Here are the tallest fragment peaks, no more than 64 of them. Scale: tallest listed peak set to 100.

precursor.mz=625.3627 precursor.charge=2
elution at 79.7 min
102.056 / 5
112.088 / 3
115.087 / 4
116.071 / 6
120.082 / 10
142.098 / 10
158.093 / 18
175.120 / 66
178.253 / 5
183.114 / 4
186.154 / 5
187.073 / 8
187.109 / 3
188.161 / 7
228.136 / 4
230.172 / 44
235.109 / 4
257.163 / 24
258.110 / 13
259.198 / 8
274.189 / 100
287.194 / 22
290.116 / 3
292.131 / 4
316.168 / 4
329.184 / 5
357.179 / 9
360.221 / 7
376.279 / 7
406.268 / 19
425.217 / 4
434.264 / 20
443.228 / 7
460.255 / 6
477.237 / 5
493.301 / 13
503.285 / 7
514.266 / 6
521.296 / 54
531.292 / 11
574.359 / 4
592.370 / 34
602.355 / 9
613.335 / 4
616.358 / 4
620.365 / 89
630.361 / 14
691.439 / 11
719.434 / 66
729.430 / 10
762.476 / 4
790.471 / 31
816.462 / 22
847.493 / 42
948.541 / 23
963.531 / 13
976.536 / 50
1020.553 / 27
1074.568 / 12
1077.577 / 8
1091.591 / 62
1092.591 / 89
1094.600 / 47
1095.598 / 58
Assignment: [+229.1629]-GFSVVAGEVR
Est. probability: 99%
Formula: C53[13C]4H93N14[15N]O16
Error: +6.3 ppm
Explained intensity: 70%
Backbone bonds with an ion: 9 of 9
From protein: Methyl-accepting chemotaxis sensory transducer (Dhaf_4040, B8FT34)
Protein positions: 207-216
Species: Desulfitobacterium hafniense
Observed mass: 1248.711 Da
Order taken from the database: none
Assigned peaks: immonium E 102.056 | immonium R-NH3 112.088 | immonium F 120.082 | y1-NH3 158.093 | y1 175.120 | int GE 187.073 | int SV 187.109 | int VAG 228.136 | tag ion 230.172 | int FS 235.109 | y2-NH3 257.163 | int AGE 258.110 | a1 259.198 | y2 274.189 | b1 287.194 | int VAGE 357.179 | a2 406.268 | b2 434.264 | y4-NH3 443.228 | y4 460.255 | a3 493.301 | b3-H2O 503.285 | y5-NH3 514.266 | b3 521.296 | y5 531.292 | a4 592.370 | b4-H2O 602.355 | y6-NH3 613.335 | parent-H2O^2+ 616.358 | b4 620.365 | y6 630.361 | a5 691.439 | b5 719.434 | y7 729.430 | a6 762.476 | b6 790.471 | y8 816.462 | b7 847.493 | a8 948.541 | y9 963.531 | b8 976.536

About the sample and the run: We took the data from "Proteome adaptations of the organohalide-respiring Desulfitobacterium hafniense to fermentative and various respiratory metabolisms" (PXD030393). The sample derives from Desulfitobacterium hafniense DCB-2. Sample details: strain: DCB-2; material: cells; extract: OFF-Gel peptide fraction; fraction: 07. The peptides result from digestion with trypsin. Acquisition: HCD on Orbitrap Fusion Lumos.